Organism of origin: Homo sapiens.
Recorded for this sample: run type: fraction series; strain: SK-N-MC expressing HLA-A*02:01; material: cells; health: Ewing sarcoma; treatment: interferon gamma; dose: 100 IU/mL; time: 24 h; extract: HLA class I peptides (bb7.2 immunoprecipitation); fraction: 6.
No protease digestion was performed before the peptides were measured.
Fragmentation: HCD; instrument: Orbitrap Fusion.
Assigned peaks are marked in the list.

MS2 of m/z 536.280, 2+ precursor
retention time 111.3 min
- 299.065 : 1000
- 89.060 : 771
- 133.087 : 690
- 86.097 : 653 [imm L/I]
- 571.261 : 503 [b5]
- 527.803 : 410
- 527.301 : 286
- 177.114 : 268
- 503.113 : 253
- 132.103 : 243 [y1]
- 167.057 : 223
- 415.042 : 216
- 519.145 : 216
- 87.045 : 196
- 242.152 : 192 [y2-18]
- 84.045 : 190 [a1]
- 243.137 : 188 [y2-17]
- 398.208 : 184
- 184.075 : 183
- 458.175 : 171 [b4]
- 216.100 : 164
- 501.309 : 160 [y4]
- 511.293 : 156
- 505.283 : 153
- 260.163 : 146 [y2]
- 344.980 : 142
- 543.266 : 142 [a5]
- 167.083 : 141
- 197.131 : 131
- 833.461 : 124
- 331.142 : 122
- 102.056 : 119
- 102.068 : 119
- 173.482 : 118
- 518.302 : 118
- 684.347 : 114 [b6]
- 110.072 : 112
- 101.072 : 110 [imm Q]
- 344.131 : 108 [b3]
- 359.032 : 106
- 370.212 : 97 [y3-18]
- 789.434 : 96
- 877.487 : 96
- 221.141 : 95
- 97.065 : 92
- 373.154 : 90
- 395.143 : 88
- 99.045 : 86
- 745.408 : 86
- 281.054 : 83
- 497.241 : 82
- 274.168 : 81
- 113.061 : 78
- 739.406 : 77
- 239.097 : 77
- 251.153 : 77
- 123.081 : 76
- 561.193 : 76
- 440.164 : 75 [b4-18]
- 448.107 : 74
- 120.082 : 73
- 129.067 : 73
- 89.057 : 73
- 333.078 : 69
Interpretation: (pyro)-QMTNILQQI (confidence 99%)
Monoisotopic mass: 1070.5430 Da | Explained intensity: 27% | Bonds covered: 6 of 8 | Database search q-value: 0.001 | Protein's organism: Homo sapiens | Neutral mass: 1070.545 Da